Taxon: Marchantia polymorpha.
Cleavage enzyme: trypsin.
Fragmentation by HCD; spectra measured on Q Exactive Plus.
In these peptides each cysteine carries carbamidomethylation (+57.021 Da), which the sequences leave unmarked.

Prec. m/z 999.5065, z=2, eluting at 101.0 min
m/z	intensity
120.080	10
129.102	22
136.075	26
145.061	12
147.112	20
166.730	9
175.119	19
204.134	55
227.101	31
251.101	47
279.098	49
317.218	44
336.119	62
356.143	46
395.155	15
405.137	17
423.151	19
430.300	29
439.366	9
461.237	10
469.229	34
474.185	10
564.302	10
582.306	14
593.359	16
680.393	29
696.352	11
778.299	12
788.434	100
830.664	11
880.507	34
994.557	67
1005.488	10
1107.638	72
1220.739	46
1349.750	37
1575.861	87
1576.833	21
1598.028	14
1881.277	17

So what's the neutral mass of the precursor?
With 1.00728 as the proton mass, (m/z − 1.00728) × 2 = 1996.998 Da.

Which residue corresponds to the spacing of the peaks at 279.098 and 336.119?
The residue matching the gap of 57.021 is glycine (G), residue mass 57.021.

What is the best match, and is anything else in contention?
1. DYGSPEELLNSLSYLLGK - 99%

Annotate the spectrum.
{"147.11": "y1", "204.13": "y2", "317.22": "y3", "430.30": "y4", "593.36": "y5", "680.39": "y6", "880.51": "y8", "994.56": "y9", "1107.64": "y10", "1220.74": "y11", "1349.75": "y12", "1575.86": "y14", "788.43": "y14(2+)", "279.10": "b2", "336.12": "b3", "423.15": "b4", "778.30": "b7", "129.10": "y1-H2O", "405.14": "b4-H2O", "251.10": "a2", "395.16": "a4", "145.06": "int GS", "227.10": "int PE", "356.14": "int PEE", "469.23": "int PEEL", "696.35": "int PEELLN", "136.08": "Imm-Y"}

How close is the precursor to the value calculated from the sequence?
Calc. m/z 999.5069, error -0.4 ppm.